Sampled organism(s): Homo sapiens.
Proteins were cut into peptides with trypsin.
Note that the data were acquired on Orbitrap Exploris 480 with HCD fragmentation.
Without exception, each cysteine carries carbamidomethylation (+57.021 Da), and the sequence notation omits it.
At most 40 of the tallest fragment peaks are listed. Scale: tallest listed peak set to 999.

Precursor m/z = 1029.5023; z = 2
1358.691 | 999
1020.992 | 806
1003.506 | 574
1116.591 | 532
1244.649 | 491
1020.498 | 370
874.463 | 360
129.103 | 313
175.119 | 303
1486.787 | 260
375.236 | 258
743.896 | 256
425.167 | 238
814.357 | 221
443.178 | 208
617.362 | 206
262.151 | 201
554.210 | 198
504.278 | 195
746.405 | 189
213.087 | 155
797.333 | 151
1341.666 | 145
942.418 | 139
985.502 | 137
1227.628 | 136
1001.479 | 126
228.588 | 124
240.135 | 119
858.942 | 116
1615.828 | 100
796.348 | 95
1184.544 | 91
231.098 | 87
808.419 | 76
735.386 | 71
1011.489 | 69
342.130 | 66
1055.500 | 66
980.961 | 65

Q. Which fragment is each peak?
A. y1 at 175.119, y2 at 262.151, y3 at 375.236, y4 at 504.278, y5 at 617.362, y6 at 746.405, y7 at 874.463, y8 at 1003.506, y9 at 1116.591, y10 at 1244.649, y11 at 1358.691, y12 at 1486.787, y12(2+) at 743.896, y13 at 1615.828, y13(2+) at 808.419, y14(2+) at 858.942, b2 at 213.087, b3 at 342.130, b4 at 443.178, b7 at 814.357, b8 at 942.418, b9 at 1055.500, b10 at 1184.544, y8-H2O at 985.502, y10-NH3 at 1227.628, y11-NH3 at 1341.666, y12-NH3(2+) at 735.386, b4-H2O at 425.167, b5-H2O at 554.210, b7-H2O at 796.348, b7-NH3 at 797.333, parent-H2O(2+) at 1020.498, parent-NH3(2+) at 1020.992, internal TE at 231.098

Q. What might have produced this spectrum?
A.
- (-17.03)-QTETEKNQLEQELELSR - 99%

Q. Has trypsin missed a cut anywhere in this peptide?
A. Cleavage did not occur after K6; the total is 1.

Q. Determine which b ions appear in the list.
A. b2, b3, b4, b7, b8, b9 and b10.